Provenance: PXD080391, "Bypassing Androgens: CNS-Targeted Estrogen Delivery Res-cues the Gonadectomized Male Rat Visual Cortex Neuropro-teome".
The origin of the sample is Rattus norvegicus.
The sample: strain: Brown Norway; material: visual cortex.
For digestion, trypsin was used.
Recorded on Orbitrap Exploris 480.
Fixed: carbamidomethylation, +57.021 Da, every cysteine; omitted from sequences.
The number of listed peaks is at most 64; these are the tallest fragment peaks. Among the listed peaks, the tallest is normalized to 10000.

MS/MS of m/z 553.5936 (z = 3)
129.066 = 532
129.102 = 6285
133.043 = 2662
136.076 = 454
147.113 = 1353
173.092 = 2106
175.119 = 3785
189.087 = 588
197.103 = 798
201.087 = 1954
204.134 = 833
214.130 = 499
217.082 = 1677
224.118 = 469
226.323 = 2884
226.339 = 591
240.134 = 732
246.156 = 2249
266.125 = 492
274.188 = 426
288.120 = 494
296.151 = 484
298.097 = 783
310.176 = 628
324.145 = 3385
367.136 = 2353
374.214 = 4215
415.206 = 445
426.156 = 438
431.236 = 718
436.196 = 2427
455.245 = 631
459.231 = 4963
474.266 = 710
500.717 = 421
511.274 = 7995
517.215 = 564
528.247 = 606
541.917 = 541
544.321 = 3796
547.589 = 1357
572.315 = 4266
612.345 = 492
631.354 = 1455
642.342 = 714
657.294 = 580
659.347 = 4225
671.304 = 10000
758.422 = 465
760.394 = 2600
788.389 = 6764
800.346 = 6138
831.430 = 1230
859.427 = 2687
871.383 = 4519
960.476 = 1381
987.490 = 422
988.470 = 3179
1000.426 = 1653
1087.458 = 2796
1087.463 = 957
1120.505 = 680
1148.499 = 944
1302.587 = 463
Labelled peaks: 175.12 y1 | 246.16 y2 | 374.21 y3 | 511.27 y4 | 671.30 y5 | 800.35 y6 | 871.38 y7 | 436.20 y7^2+ | 1000.43 y8 | 500.72 y8^2+ | 1087.46 y9 | 214.13 b2 | 459.23 b5 | 572.32 b6 | 659.35 b7 | 788.39 b8 | 859.43 b9 | 988.47 b10 | 1148.50 b11 | 197.10 b2-NH3 | 431.24 a5 | 544.32 a6 | 631.35 a7 | 760.39 a8 | 831.43 a9 | 960.48 a10 | 1120.51 a11 | 547.59 parent-H2O^3+ | 173.09 int. EA-CO | 189.09 int. ST | 201.09 int. EA | 217.08 int. SE | 266.13 int. HQ | 288.12 int. SEA | 298.10 int. CH | 426.16 int. CHQ | 133.04 immonium C(cam)
Leading candidate: GRGSTISEAECHQAR
Reliability: confident, 99%
Modifications: only the fixed ones
Calculated mass: 1657.7591 Da
Precursor mass error: -0.1 ppm
Share of listed intensity explained: 77%
From protein: PHD finger protein 24 (Phf24, A0A8I6GMB9)
Residues: 306-320
Taxon: Rattus norvegicus
Precursor neutral mass: 1657.759 Da